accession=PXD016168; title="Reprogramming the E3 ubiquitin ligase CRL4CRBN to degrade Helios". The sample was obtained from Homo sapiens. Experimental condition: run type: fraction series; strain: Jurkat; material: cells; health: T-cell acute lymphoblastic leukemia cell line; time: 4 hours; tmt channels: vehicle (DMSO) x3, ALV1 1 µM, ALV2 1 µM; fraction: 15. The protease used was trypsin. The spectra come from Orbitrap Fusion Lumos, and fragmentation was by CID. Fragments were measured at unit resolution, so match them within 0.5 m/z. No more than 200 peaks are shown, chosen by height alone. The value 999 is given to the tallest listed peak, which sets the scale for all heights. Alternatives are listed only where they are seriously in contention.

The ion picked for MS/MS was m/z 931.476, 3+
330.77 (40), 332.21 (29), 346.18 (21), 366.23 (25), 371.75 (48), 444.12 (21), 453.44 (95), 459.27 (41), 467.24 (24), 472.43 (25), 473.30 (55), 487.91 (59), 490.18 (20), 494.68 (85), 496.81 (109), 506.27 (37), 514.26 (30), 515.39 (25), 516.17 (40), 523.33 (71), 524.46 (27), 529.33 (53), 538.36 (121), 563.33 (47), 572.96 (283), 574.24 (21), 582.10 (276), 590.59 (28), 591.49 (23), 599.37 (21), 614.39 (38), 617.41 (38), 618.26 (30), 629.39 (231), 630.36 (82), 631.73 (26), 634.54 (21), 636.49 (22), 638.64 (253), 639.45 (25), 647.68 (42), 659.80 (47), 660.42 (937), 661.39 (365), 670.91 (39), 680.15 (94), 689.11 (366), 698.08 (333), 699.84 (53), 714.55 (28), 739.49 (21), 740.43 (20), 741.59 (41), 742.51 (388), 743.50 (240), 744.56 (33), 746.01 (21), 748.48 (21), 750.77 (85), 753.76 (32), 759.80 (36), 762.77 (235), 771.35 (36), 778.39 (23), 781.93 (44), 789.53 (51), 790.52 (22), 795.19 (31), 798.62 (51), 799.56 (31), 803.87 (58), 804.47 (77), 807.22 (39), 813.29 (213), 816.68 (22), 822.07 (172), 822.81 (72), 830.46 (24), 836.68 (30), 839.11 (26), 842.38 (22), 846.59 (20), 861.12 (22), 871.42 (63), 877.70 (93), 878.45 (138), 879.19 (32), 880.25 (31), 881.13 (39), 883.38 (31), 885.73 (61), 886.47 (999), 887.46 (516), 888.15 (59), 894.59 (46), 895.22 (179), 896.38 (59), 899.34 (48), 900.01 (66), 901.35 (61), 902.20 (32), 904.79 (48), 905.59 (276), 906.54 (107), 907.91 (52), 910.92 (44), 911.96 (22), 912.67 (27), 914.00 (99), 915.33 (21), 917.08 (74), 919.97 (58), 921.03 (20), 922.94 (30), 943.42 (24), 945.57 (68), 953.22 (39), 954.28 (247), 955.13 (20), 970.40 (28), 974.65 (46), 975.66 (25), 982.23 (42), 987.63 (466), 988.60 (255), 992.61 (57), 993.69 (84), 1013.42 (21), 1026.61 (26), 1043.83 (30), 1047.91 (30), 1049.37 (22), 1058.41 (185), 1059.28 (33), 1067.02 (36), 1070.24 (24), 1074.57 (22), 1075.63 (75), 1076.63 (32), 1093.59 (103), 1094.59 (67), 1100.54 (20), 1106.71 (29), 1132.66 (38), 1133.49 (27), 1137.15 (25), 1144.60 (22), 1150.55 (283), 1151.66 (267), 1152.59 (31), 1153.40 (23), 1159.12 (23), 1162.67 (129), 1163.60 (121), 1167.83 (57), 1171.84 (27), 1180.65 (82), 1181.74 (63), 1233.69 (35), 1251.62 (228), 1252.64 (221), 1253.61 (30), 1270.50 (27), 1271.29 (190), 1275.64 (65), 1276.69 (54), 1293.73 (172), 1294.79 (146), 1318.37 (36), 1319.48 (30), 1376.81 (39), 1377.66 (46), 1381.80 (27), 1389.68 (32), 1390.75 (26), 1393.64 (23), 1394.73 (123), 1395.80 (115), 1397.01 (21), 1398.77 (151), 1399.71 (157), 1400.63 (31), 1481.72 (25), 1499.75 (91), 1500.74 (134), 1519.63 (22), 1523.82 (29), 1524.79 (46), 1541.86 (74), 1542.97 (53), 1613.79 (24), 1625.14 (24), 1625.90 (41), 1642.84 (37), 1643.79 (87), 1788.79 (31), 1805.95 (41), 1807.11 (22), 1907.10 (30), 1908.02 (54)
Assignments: 506.27 -> y4, 563.33 -> y5 +G, 660.42 -> y6 +P, 789.53 -> y7 +E, 886.47 -> y8 +P, 987.63 -> y9 +T, 1150.55 -> y10 +Y, 1251.62 -> y11 +T, 1398.77 -> y12 +F, 1499.75 -> y13 +T, 750.77 -> y13^2+, 459.27 -> b2 +(tmt)-ND, 629.39 -> b4 +GI, 742.51 -> b5 +I, 905.59 -> b6 +Y, 453.44 -> b6^2+, 992.61 -> b7 +S, 496.81 -> b7^2+, 1093.59 -> b8 +T, 1180.65 -> b9 +S, 1293.73 -> b10 +L, 1394.73 -> b11 +T, 698.08 -> b11^2+, 1541.86 -> b12 +F, 1642.84 -> b13 +T, 822.07 -> b13^2+, 1805.95 -> b14 +Y, 1907.10 -> b15 +T, 954.28 -> b15^2+, 1075.63 -> b8-H2O, 1162.67 -> b9-H2O, 689.11 -> b11-H2O^2+, 993.69 -> b16-H2O^2+, 630.36 -> b4 isotope, 661.39 -> y6 isotope, 743.50 -> b5 isotope, 790.52 -> y7 isotope, 887.46 -> y8 isotope, 906.54 -> b6 isotope, 988.60 -> y9 isotope, 1094.59 -> b8 isotope, 1181.74 -> b9 isotope, 1252.64 -> y11 isotope, 1294.79 -> b10 isotope, 1395.80 -> b11 isotope, 1399.71 -> y12 isotope, 1542.97 -> b12 isotope, 1807.11 -> b14 isotope
Best candidate: (tmt)-NDGIIYSTSLTFTYTPEPGPRPH (very high)
PTMs: a TMT 6/10/11-plex tag on the N-terminus
Calculated monoisotopic mass: 2791.4020 Da
From protein: Recombining binding protein suppressor of hairless (RBPJ, Q06330)
Neutral mass: 2791.406 Da
Specificity: one end was not made by the enzyme
Order taken from the database: N1-D2, G3-I4, P20-H23